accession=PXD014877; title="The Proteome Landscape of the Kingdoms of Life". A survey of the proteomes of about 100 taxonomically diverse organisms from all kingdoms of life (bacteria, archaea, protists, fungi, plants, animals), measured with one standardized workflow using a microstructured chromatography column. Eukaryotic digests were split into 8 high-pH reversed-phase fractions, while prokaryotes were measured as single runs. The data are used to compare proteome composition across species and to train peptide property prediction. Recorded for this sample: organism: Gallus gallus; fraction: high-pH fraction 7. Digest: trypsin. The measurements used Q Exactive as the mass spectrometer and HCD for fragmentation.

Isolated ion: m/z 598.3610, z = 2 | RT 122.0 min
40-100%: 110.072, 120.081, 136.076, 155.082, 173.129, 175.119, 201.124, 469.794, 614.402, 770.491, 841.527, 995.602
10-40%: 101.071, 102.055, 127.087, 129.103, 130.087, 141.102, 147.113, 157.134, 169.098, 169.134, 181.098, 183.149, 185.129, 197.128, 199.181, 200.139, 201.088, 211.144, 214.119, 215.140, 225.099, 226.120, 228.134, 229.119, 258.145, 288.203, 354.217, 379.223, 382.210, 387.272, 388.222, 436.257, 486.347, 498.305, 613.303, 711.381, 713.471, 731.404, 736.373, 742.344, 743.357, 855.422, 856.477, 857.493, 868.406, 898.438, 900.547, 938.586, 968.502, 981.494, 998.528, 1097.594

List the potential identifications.
SLGPAGVQVVLR
How sure: 99%

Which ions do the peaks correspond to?
- 175.12: y_1
- 288.20: y_2
- 387.27: y_3
- 614.40: y_5
- 713.47: y_6
- 770.49: y_7
- 841.53: y_8
- 938.59: y_9
- 469.79: y_9++
- 995.60: y_10
- 498.31: y_10++
- 201.12: b_2
- 258.15: b_3
- 173.13: a_2
- 127.09: internal GP-CO
- 141.10: internal PA-CO
- 155.08: internal GP
- 169.10: internal PA
- 200.14: internal VQ-CO
- 226.12: internal GPA
- 228.13: internal VQ
- 101.07: imm. Q